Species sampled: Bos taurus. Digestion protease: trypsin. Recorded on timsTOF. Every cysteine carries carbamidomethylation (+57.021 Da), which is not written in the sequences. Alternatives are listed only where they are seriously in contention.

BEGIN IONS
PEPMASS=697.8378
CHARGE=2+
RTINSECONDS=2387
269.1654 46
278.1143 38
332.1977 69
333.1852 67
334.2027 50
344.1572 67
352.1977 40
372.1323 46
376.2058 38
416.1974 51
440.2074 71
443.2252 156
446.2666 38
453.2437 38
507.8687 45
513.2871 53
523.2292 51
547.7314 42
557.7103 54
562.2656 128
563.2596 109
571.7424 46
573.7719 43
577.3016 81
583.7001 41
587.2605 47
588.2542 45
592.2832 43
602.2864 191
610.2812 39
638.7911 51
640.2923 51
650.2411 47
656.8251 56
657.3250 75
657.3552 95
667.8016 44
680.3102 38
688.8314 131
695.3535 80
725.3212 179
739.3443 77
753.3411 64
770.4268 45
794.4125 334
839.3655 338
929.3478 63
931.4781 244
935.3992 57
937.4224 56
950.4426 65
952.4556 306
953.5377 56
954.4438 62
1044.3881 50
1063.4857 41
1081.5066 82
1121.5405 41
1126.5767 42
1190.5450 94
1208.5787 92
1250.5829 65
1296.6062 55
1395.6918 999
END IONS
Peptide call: VSQQLNYNDWK
Confidence in the match: very high
Close rivals: none close
Precursor mass error: -1.1 ppm
Residues the ladder does not order: V1-S2, N8-K11
Explained peaks: 839.37 is y6 | 952.46 is y7 | 725.32 is y5 | 443.23 is b4 | 688.83 is precursor-H2O++ | 562.27 is y4 | 1190.55 is y9-H2O | 1208.58 is y9 | 344.16 is internal SQQ | 1063.49 is y8-NH3